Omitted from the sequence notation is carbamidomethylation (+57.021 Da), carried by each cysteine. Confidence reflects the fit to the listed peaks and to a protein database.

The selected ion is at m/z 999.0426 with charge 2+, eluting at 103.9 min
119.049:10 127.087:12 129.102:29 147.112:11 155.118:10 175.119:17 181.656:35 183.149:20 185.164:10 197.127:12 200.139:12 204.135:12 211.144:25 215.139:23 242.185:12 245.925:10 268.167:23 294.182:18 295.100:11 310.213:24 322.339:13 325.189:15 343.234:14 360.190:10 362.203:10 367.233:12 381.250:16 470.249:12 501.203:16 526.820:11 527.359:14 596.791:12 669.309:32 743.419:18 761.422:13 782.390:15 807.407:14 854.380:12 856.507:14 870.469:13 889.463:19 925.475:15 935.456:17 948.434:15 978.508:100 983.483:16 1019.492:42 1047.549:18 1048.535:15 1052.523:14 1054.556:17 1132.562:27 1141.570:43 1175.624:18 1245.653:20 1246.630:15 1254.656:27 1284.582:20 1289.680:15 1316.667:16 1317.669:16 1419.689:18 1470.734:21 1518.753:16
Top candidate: KLTIASEIYPVLCGSAFK (secure)
Chemical formula: C92H149N21O26S; Calculated mass: 1996.0703 Da; Backbone bonds with an ion: 10 of 17; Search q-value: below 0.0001; From protein: Elongation factor G (fusA, P9WNM7); Position in protein: 251-268; Protein's organism: Mycobacterium tuberculosis
Fragment ions: 978.508 (y9), 1141.570 (y10), 669.309 (y6), 129.102 (y1-H2O), 1254.656 (y11), 310.213 (internal PVL), 1470.734 (y13), 294.182 (y2), 743.419 (b7), 782.390 (y7), 856.507 (b8), 527.359 (b5), 343.234 (b3), 242.185 (b2), 147.112 (y1), 360.190 (internal YPV)

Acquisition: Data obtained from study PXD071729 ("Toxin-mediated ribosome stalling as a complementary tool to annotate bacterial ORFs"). The material is from Mycobacterium tuberculosis H37Rv. The sample was digested using trypsin. Spectrometer: Orbitrap Eclipse.